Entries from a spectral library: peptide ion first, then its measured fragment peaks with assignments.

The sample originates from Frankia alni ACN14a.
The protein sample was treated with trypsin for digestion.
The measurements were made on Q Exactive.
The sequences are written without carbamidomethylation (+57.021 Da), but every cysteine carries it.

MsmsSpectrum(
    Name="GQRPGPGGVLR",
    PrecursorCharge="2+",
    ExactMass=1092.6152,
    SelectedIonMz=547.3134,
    productMz=np.array([84.081, 86.097, 110.071, 112.088, 129.103, 136.076, 136.889, 143.118, 145.061, 147.113, 157.109, 157.133, 158.092, 169.061, 171.077, 171.113, 175.103, 175.119, 186.088, 187.145, 209.104, 216.099, 223.108, 271.176, 294.664, 295.165, 308.136, 314.192, 338.146, 342.188, 376.725, 419.240, 446.263, 447.241, 460.293, 465.234, 469.166, 473.280, 478.266, 484.323, 514.281, 529.793, 538.246, 538.791, 539.306, 589.313, 632.370, 655.384, 678.355, 707.357, 717.364, 733.428, 739.391, 752.442, 771.880, 778.438, 790.437, 806.419, 842.365, 877.466, 891.512, 919.496, 920.512, 937.494]),
    rel_int=np.array([12, 23, 21, 22, 21, 5, 5, 17, 11, 5, 5, 5, 10, 5, 4, 10, 5, 100, 18, 4, 4, 3, 26, 6, 5, 5, 3, 4, 9, 35, 9, 4, 17, 14, 3, 5, 5, 3, 12, 10, 4, 16, 29, 13, 8, 4, 4, 5, 3, 4, 11, 4, 3, 79, 3, 5, 10, 14, 13, 3, 15, 10, 5, 3]),
    annotation=["", "imm. L/I", "", "imm. R-17", "", "", "", "", "", "", "y1-18", "", "a2", "b2-17", "", "", "", "y1", "b2", "", "", "", "", "y2-17", "", "", "", "a3", "", "b3", "y8(2+)", "", "y9-17(2+)", "", "", "", "", "", "", "", "", "", "", "precursor-17(2+)", "", "", "", "y7", "", "b8", "", "", "", "y8", "", "", "", "b9", "", "", "y9-17", "b10", "", ""]
)
Assignment confidence: near certain, 99%

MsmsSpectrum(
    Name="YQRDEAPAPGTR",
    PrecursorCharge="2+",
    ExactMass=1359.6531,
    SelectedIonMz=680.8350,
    productMz=np.array([112.087, 129.102, 136.076, 167.055, 170.268, 175.119, 181.097, 216.263, 221.086, 225.043, 239.095, 295.103, 299.060, 370.211, 413.215, 430.241, 466.244, 490.764, 563.254, 598.329, 627.844, 650.319, 663.319, 669.371, 671.829, 672.326, 692.305, 763.344, 798.415, 903.432, 913.439, 914.467, 931.431]),
    rel_int=np.array([13, 12, 19, 42, 16, 48, 9, 15, 9, 62, 100, 15, 50, 10, 53, 35, 9, 11, 34, 45, 17, 14, 44, 40, 30, 31, 14, 14, 32, 14, 31, 18, 69]),
    annotation=["imm. R-17", "", "imm. Y", "", "", "y1", "", "", "", "", "", "", "", "", "y4-17", "y4", "", "", "b4", "y6", "", "", "", "y7", "precursor-18(2+)", "precursor-17(2+)", "b5", "b6", "y8", "a8", "y9", "", "b8"]
)
Assignment confidence: near certain, 99%

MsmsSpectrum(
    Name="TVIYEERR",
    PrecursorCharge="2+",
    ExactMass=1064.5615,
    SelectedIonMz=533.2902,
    productMz=np.array([84.081, 86.097, 101.072, 110.072, 112.087, 115.087, 129.102, 136.076, 149.045, 155.082, 158.093, 167.055, 171.149, 173.093, 173.129, 175.119, 185.128, 185.165, 199.145, 201.124, 215.289, 221.085, 225.043, 226.119, 239.095, 272.163, 295.105, 299.061, 310.649, 311.148, 331.222, 352.210, 355.197, 433.230, 470.310, 475.745, 484.266, 510.773, 511.271, 511.783, 524.248, 575.316, 603.280, 619.289, 620.291, 621.289, 640.310, 641.331, 688.344, 691.325, 692.325, 703.416, 735.349, 752.373, 754.430, 789.411, 793.378, 808.407, 848.429, 863.419, 864.409, 865.434, 866.472, 909.479]),
    rel_int=np.array([5, 24, 4, 30, 7, 4, 16, 9, 5, 6, 4, 15, 4, 6, 100, 32, 4, 5, 7, 61, 5, 9, 20, 6, 37, 5, 5, 13, 6, 6, 7, 5, 5, 11, 6, 11, 7, 6, 8, 2, 6, 11, 4, 13, 23, 35, 6, 2, 4, 8, 12, 6, 7, 5, 5, 4, 8, 4, 9, 5, 17, 6, 6, 5]),
    annotation=["", "imm. L/I", "", "", "imm. R-17", "", "", "imm. Y", "", "", "y1-17", "", "", "", "a2", "y1", "", "", "", "b2", "", "", "", "", "", "", "", "", "", "", "y2", "", "", "y6(2+)", "", "", "", "", "", "", "", "", "", "", "", "", "", "", "", "", "", "", "b6", "y5", "", "", "", "", "y6-17", "", "", "", "", ""]
)
Assignment confidence: near certain, 98%

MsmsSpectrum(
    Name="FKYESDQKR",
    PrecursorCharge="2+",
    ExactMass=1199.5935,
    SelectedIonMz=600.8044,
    productMz=np.array([84.082, 112.087, 120.081, 129.102, 142.375, 175.119, 186.087, 200.139, 218.149, 231.151, 276.170, 431.274, 439.232, 444.293, 463.220, 527.270, 582.382, 583.372, 633.335, 762.373, 908.406, 925.439, 954.470, 982.461]),
    rel_int=np.array([10, 2, 11, 100, 2, 14, 3, 3, 2, 3, 17, 12, 3, 17, 2, 19, 4, 3, 11, 18, 2, 64, 3, 7]),
    annotation=["imm. K-17", "imm. R-17", "imm. F", "", "", "y1", "", "", "", "", "b2", "y3", "b3", "", "y7(2+)", "y8(2+)", "", "", "y5", "y6", "y7-17", "y7", "", ""]
)
Assignment confidence: near certain, 99%